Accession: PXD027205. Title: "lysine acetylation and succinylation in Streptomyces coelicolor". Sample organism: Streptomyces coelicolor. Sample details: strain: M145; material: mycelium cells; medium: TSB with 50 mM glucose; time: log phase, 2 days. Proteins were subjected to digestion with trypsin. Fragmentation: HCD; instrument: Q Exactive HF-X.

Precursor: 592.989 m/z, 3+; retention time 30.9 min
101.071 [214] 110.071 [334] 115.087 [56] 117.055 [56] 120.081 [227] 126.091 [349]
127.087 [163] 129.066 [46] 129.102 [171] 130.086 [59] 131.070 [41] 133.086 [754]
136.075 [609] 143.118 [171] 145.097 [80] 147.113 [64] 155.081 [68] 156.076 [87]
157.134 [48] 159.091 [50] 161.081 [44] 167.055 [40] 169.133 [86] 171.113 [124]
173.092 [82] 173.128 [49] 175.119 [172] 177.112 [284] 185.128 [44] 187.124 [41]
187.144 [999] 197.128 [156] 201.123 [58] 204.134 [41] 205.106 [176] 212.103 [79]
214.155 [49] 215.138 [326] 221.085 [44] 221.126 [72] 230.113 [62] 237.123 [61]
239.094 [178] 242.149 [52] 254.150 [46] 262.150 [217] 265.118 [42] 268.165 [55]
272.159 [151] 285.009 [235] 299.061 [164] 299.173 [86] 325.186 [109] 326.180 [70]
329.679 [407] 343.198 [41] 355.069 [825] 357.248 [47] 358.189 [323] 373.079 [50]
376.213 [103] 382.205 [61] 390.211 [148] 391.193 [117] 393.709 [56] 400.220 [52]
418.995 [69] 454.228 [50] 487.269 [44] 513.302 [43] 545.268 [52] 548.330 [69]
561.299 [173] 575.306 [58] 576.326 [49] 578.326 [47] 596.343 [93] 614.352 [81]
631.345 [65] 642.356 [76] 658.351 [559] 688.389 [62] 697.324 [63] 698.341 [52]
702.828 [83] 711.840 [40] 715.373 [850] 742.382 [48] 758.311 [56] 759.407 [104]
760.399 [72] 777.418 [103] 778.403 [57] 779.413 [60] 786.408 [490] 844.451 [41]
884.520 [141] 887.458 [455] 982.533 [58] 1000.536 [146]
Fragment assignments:
imm. Q	101.07
imm. K(ac)-NH3	126.09
int GP-CO	127.09
int AG	129.07
imm. Y	136.08
imm. K(ac)	143.12
int TA-CO	145.10
int GP	155.08
int LG	171.11
int TA	173.09
y1	175.12
a2	187.14
b2-H2O	197.13
int QT-H2O	212.10
int LQ-CO	214.16
b2	215.14
int QT	230.11
int TY-CO	237.12
int LQ	242.15
b3-H2O	254.15
y2	262.15
int TY	265.12
int PK(ac)	268.17
b3	272.16
int GLQ	299.17
int GPK(ac)	325.19
y5²⁺	329.68
int LQT	343.20
y6²⁺	358.19
y3	391.19
y7²⁺	393.71
int GLQT	400.22
int GPK(ac)E	454.23
b5	513.30
y4	561.30
b6-H2O	596.34
b6	614.35
y5	658.35
y6-NH3	698.34
y6	715.37
b7-H2O	759.41
b7	777.42
y7	786.41
y8	887.46
y9-H2O	982.53
y9	1000.54
Best hit: TLGLQTYLTAGPK(ac)ESR
Assignment confidence: 99%
Chemical formula: C78H129N21O26
Calculated mass: 1775.9418 Da
Matched intensity: 59%
Cleavages seen: 13 of 15
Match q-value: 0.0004
Taxon: Streptomyces coelicolor
Precursor neutral mass: 1775.945 Da
Order not fixed by the main ion series: T1-L2, L4-Q5